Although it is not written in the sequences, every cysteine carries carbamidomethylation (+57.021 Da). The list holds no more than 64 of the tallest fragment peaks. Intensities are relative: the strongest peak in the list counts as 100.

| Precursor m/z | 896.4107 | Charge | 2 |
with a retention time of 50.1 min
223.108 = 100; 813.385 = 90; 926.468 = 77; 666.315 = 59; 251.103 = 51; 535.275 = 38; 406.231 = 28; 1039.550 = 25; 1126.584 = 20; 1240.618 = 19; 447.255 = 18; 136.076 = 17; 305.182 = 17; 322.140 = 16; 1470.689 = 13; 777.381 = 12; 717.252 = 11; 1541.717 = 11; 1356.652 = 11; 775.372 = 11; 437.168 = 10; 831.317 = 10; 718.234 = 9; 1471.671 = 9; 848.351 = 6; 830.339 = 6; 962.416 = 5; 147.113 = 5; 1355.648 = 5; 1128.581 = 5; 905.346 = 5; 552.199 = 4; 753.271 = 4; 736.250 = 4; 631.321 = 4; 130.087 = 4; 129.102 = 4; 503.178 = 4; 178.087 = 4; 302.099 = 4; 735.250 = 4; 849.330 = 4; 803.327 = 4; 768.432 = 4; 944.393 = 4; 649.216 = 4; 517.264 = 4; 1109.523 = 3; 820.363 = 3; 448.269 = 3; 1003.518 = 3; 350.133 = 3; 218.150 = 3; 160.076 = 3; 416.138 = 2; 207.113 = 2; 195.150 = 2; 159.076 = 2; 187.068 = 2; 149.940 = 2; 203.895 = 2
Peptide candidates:
#1 SYADDNSLLFMETSAK | almost certain, 99%
Modifications: none; Chemical formula: C77H118N18O29S; Cleavages seen: 14 of 15; Protein: Ras-related protein Rab-5A (RAB5A, P20339); Position in protein: 150-165; Organism: Homo sapiens; Order not shown by the fragments: S1-Y2
Annotation:
223.108 = 100 [a2]; 813.385 = 90 [y7]; 926.468 = 77 [y8]; 666.315 = 59 [y6]; 251.103 = 51 [b2]; 535.275 = 38 [y5]; 406.231 = 28 [y4]; 1039.550 = 25 [y9]; 1126.584 = 20 [y10]; 1240.618 = 19 [y11]; 447.255 = 18 [unknown]; 136.076 = 17 [immonium Y]; 305.182 = 17 [y3]; 322.140 = 16 [b3]; 1470.689 = 13 [y13]; 777.381 = 12 [unknown]; 717.252 = 11 [unknown]; 1541.717 = 11 [y14]; 1356.652 = 11 [unknown]; 775.372 = 11 [unknown]; 437.168 = 10 [b4]; 831.317 = 10 [unknown]; 718.234 = 9 [unknown]; 1471.671 = 9 [unknown]; 848.351 = 6 [b8-18]; 830.339 = 6 [unknown]; 962.416 = 5 [b9-17]; 147.113 = 5 [y1]; 1355.648 = 5 [y12]; 1128.581 = 5 [unknown]; 905.346 = 5 [unknown]; 552.199 = 4 [b5]; 753.271 = 4 [b7]; 736.250 = 4 [b7-17]; 631.321 = 4 [unknown]; 130.087 = 4 [y1-17]; 129.102 = 4 [y1-18]; 503.178 = 4 [unknown]; 178.087 = 4 [unknown]; 302.099 = 4 [int ADD]; 735.250 = 4 [unknown]; 849.330 = 4 [b8-17]; 803.327 = 4 [unknown]; 768.432 = 4 [unknown]; 944.393 = 4 [unknown]; 649.216 = 4 [b6-17]; 517.264 = 4 [y5-18]; 1109.523 = 3 [unknown]; 820.363 = 3 [unknown]; 448.269 = 3 [unknown]; 1003.518 = 3 [unknown]; 350.133 = 3 [int YAD]; 218.150 = 3 [y2]; 160.076 = 3 [unknown]; 416.138 = 2 [unknown]; 207.113 = 2 [unknown]; 195.150 = 2 [unknown]; 159.076 = 2 [int SA]; 187.068 = 2 [unknown]; 149.940 = 2 [unknown]; 203.895 = 2 [unknown]

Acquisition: The analysed material came from Homo sapiens. Fragmentation | HCD.